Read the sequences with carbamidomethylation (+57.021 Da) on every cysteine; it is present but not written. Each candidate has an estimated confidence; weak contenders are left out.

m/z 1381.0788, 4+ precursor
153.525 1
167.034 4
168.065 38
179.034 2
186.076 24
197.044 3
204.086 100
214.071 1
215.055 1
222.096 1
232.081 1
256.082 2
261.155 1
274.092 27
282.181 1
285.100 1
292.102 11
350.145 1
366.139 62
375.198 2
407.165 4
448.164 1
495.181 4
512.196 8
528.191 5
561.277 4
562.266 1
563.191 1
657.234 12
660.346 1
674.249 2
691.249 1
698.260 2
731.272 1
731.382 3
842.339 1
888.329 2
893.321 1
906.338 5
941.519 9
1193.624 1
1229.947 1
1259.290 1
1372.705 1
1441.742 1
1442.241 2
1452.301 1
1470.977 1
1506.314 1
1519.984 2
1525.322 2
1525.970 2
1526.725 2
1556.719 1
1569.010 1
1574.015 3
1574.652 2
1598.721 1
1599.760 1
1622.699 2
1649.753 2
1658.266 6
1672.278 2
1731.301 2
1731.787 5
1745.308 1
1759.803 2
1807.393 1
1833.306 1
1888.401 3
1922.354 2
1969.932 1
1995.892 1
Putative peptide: none found
Precursor neutral mass: 5520.286 Da

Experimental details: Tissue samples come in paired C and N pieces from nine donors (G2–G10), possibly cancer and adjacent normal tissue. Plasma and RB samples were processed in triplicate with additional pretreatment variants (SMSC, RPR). Peptides were generated by digestion with trypsin. How were the ions fragmented? By HCD.